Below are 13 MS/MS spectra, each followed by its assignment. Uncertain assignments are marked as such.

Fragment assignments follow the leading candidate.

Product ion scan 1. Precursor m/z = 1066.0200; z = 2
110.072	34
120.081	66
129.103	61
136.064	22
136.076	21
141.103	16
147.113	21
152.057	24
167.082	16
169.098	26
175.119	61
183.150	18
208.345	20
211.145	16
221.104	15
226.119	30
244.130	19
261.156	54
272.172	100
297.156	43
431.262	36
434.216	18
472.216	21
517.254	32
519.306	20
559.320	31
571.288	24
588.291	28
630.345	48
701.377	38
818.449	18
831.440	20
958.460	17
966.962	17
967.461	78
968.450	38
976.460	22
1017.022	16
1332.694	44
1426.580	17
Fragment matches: 110.072 [imm H] | 120.081 [imm F] | 129.103 [y1-H2O] | 147.113 [y1] | 183.150 [a2] | 211.145 [b2] | 226.119 [int APG] | 244.130 [y2-NH3] | 261.156 [y2] | 297.156 [int PAQ] | 431.262 [y4] | 434.216 [int PAQH] | 559.320 [y6] | 701.377 [b7-H3PO4] | 831.440 [y9] | 1332.694 [y14]
Ranking:
- IPAQHT(+79.97)APGTFVNSAGAGLNK - very likely, 90%

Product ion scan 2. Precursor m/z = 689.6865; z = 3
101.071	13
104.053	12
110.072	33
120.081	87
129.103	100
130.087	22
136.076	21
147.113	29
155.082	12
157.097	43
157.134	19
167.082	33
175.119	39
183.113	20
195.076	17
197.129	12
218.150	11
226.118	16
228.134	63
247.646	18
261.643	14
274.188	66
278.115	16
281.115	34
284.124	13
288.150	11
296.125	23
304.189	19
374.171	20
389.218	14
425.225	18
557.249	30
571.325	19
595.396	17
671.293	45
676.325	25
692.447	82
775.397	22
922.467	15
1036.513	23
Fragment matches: 101.071 [imm Q] | 104.053 [imm M] | 110.072 [imm H] | 175.119 [y1] | 183.113 [b2-H3PO4] | 595.396 [y5] | 692.447 [y6]
Ranking:
- IS(+79.97)PTLAQQTMSHPPPLLR - long shot, 25%
- ISPTLAQQTMS(+79.97)HPPPLLR - long shot, 25%
- ISPTLAQQT(+79.97)MSHPPPLLR - long shot, 5%
- other - toss-up, 45%
Same sequence; the site is what is uncertain.

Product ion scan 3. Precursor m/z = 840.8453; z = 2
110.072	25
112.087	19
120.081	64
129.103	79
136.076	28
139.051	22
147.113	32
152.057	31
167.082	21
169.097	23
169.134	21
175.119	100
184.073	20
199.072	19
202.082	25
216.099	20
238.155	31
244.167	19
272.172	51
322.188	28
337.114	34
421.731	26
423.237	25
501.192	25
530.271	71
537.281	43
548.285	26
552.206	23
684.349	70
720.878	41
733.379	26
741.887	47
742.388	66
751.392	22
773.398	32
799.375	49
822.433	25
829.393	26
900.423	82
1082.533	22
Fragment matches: 112.087 [imm R-NH3] | 120.081 [imm F] | 175.119 [y1] | 199.072 [b2] | 322.188 [y2] | 423.237 [y3] | 501.192 [b5] | 537.281 [y4] | 684.349 [y5] | 799.375 [y6] | 900.423 [y7] | 1082.533 [y9-H3PO4]
Ranking:
- (-17.03)-QSSNTS(+79.97)LTDFNTFR - near certain, 98%

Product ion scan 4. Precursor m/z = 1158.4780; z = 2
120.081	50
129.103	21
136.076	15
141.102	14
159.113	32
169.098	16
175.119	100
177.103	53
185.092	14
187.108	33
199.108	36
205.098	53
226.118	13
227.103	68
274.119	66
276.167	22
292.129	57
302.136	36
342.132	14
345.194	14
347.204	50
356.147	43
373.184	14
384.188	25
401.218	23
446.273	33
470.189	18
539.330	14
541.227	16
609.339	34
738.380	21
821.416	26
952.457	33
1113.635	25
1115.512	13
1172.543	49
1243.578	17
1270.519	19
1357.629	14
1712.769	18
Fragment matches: 120.081 [imm F] | 136.076 [imm Y] | 159.113 [int SV-CO] | 169.098 [int SV-H2O] | 175.119 [y1] | 177.103 [a2] | 187.108 [int SV] | 199.108 [int PE-CO] | 205.098 [b2] | 227.103 [int PE] | 274.119 [b3-H2O] | 276.167 [y2] | 292.129 [b3] | 302.136 [int SVD] | 342.132 [int DPE] | 347.204 [y3] | 356.147 [int PEE] | 373.184 [b4-H2O] | 446.273 [y4] | 470.189 [int PEEN] | 541.227 [int PEENA] | 609.339 [y5] | 738.380 [y6] | 821.416 [y7-H3PO4] | 952.457 [y8-H3PO4] | 1115.512 [y9-H3PO4] | 1172.543 [y10-H3PO4] | 1243.578 [y11-H3PO4] | 1270.519 [y10] | 1357.629 [y12-H3PO4] | 1712.769 [y15-H3PO4]
Ranking:
- GFSVDPEENAGYMT(+79.97)EYVATR - near certain, 99%

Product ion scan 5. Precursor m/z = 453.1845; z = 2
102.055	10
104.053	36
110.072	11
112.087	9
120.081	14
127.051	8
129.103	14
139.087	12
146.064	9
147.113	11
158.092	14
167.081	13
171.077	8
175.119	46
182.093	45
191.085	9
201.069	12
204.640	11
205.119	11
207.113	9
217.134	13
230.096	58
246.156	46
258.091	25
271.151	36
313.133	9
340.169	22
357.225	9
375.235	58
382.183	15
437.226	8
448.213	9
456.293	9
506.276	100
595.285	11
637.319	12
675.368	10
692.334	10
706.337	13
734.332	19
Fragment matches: 104.053 [imm M] | 112.087 [imm R-NH3] | 158.092 [y1-NH3] | 171.077 [b2-H3PO4] | 175.119 [y1] | 357.225 [y3-H2O] | 375.235 [y3] | 506.276 [y4] | 637.319 [y5] | 706.337 [y6-H3PO4]
Ranking:
- TS(+79.97)MMSLR - very likely, 95%

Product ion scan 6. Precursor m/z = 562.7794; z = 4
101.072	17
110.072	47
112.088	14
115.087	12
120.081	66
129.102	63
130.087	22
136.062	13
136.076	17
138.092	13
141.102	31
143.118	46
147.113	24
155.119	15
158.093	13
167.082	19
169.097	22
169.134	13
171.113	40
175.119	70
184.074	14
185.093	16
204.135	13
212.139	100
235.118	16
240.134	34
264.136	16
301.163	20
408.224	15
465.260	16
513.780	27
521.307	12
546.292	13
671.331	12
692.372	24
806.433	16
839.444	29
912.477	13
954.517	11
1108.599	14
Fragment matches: 101.072 [imm Q] | 110.072 [imm H] | 129.102 [y1-H2O] | 130.087 [y1-NH3] | 143.118 [a2] | 147.113 [y1] | 171.113 [b2] | 546.292 [y9-NH3++] | 671.331 [y5] | 806.433 [y14++] | 912.477 [y7] | 1108.599 [y9]
Ranking:
- VATTS(+79.97)PPPHATPVLQHQQMK - toss-up, 60%
- VATT(+79.97)SPPPHATPVLQHQQMK - long shot, 10%
- VATTSPPPHAT(+79.97)PVLQHQQMK - long shot, 10%
- VAT(+79.97)TSPPPHATPVLQHQQMK - long shot, 5%
Same sequence; the site is what is uncertain.

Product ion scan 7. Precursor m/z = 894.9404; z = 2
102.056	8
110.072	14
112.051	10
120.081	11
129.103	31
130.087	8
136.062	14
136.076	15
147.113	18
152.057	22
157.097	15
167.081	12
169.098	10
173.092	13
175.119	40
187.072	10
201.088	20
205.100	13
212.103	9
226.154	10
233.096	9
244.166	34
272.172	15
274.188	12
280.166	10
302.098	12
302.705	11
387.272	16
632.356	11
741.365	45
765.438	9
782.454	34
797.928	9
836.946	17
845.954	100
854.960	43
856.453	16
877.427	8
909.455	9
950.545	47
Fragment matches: 175.119 [y1] | 741.365 [b8-H3PO4] | 765.438 [y7-NH3] | 782.454 [y7] | 845.954 [precursor-H3PO4++] | 909.455 [b10-H3PO4] | 950.545 [y9]
Ranking:
- GTVSGRNS(+79.97)PAPPSVLNR - toss-up, 50%
- other - toss-up, 50%

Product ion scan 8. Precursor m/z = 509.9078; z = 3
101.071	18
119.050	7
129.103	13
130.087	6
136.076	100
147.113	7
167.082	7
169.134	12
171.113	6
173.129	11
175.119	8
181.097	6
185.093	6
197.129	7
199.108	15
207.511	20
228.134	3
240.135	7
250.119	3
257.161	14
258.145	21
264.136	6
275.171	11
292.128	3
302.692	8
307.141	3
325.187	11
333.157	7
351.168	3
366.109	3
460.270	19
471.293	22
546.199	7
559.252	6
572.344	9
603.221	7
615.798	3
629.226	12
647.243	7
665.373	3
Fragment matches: 101.071 [imm Q] | 129.103 [y1-H2O] | 130.087 [y1-NH3] | 136.076 [imm Y] | 147.113 [y1] | 169.134 [int PV-CO] | 171.113 [a2] | 181.097 [b2-H2O] | 197.129 [int PV] | 199.108 [b2] | 228.134 [int VQ] | 257.161 [y2-H2O] | 258.145 [y2-NH3] | 264.136 [int YQ-CO] | 275.171 [y2] | 292.128 [int YQ] | 325.187 [int PVQ] | 366.109 [b3] | 471.293 [y4] | 546.199 [b5-H2O] | 572.344 [y5] | 647.243 [b6-H2O]
Ranking:
- TPS(+79.97)PTTYQTPVQK - likely, 75%
- T(+79.97)PSPTTYQTPVQK - long shot, 15%
Same sequence; the site is what is uncertain.

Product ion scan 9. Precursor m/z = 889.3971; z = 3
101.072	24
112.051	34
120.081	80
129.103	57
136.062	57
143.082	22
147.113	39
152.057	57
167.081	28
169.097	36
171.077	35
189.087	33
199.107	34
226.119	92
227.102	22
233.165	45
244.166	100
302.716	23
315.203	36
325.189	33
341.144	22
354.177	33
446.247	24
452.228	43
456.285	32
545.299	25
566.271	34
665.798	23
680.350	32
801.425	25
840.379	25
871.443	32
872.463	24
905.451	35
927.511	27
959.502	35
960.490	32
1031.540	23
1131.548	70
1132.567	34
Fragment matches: 101.072 [imm Q] | 129.103 [y1-H2O] | 147.113 [y1] | 169.097 [b2-H3PO4] | 566.271 [y11++] | 905.451 [y9] | 1131.548 [y11]
Ranking:
- VS(+79.97)PTSTGHQEGTTTAPEGGGTTWAQK - toss-up, 50%
- other - toss-up, 50%

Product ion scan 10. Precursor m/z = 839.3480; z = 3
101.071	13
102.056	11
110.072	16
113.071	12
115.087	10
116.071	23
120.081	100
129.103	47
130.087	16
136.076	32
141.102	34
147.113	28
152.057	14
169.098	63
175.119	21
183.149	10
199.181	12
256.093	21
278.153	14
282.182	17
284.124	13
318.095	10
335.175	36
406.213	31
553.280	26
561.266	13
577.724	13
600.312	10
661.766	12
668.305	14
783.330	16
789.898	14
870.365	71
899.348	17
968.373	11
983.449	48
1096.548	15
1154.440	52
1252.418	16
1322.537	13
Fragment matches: 120.081 [imm F] | 129.103 [y1-H2O] | 130.087 [y1-NH3] | 136.076 [imm Y] | 141.102 [int PA-CO] | 147.113 [y1] | 169.098 [int PA] | 256.093 [b3-H3PO4] | 278.153 [y2] | 282.182 [int PAI] | 284.124 [int ADP] | 318.095 [int SDD] | 335.175 [y3] | 406.213 [y4] | 553.280 [y5] | 577.724 [b10-H3PO4++] | 661.766 [b12-H3PO4++] | 668.305 [y6] | 783.330 [y7] | 870.365 [y8] | 968.373 [b8-H3PO4] | 983.449 [y9] | 1154.440 [b10-H3PO4] | 1252.418 [b10] | 1322.537 [b12-H3PO4]
Ranking:
- S(+79.97)ADYDRYDADPAILSDDFAGMK - near certain, 99%

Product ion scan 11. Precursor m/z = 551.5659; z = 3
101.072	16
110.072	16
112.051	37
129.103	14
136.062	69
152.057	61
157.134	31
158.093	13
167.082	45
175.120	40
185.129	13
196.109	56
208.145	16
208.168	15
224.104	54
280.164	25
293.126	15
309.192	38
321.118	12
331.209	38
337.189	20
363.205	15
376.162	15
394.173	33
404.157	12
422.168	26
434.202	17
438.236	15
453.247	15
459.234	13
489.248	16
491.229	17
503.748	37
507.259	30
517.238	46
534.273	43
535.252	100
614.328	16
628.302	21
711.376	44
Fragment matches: 101.072 [imm Q] | 110.072 [imm H] | 157.134 [a2] | 158.093 [y1-NH3] | 175.120 [y1] | 185.129 [b2] | 331.209 [y3] | 453.247 [b5-H3PO4] | 459.234 [y9-H3PO4++] | 614.328 [y6] | 711.376 [y7]
Ranking:
- LAQS(+79.97)ASHS(+79.97)PPADVGR - likely, 80%
- LAQSAS(+79.97)HS(+79.97)PPADVGR - long shot, 15%
Same sequence; the site is what is uncertain.

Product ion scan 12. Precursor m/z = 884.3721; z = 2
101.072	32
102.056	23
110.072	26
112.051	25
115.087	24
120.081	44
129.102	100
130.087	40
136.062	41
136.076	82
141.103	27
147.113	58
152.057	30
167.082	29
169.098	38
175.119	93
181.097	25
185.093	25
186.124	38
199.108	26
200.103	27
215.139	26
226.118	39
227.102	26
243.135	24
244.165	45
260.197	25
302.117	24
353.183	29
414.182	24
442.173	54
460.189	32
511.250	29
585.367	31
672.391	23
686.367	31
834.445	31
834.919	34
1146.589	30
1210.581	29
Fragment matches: 102.056 [imm E] | 129.102 [y1-H2O] | 130.087 [y1-NH3] | 136.076 [imm Y] | 147.113 [y1] | 260.197 [y2] | 302.117 [b3-H3PO4] | 460.189 [b5-H3PO4] | 585.367 [y5] | 672.391 [y6] | 1146.589 [y10-CH4SO] | 1210.581 [y10]
Ranking:
- S(+79.97)MTGTPMYM(+15.99)SPEVIK - toss-up, 40%
- S(+79.97)MTGTPM(+15.99)YMSPEVIK - long shot, 30%
- SMTGT(+79.97)PMYM(+15.99)SPEVIK - long shot, 15%
- SMT(+79.97)GTPMYM(+15.99)SPEVIK - long shot, 5%
Same sequence; the site is what is uncertain.

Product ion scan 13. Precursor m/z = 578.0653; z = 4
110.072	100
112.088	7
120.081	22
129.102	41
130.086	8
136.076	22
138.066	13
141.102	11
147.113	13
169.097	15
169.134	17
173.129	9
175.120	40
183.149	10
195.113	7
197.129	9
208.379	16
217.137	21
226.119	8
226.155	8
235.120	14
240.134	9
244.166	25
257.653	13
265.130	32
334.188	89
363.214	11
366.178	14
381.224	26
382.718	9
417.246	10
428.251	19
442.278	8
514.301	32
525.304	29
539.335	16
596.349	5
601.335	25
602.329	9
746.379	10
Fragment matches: 112.088 [imm R-NH3] | 129.102 [y1-H2O] | 130.086 [y1-NH3] | 147.113 [y1] | 240.134 [int APA] | 334.188 [y7++] | 382.718 [y8++] | 428.251 [y4] | 525.304 [y5]
Ranking:
- KRPS(+79.97)TATLNKPVTAPAAPPPSK - long shot, 30%
- KRPSTAT(+79.97)LNKPVTAPAAPPPSK - long shot, 20%
- KRPSTATLNKPVT(+79.97)APAAPPPSK - long shot, 20%
- KRPST(+79.97)ATLNKPVTAPAAPPPSK - long shot, 15%
Same sequence; the site is what is uncertain.

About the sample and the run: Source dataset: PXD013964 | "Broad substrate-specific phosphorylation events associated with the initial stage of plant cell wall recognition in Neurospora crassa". Sampled organism(s): Neurospora crassa. The study asks how Neurospora crassa changes protein phosphorylation in the first minutes after sensing plant cell wall-related sugars. Sucrose-grown wild-type mycelium was starved briefly, then shifted for 2 min to D-galacturonic acid plus L-rhamnose, D-glucose, D-xylose, cellobiose or glucomannodextrins, or kept for 1 h without carbon, with 4 biological replicates. Global proteome and IMAC-enriched phosphoproteome were measured label-free. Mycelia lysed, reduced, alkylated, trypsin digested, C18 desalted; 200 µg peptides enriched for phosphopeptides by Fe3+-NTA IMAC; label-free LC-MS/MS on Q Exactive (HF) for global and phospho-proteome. Protease: trypsin.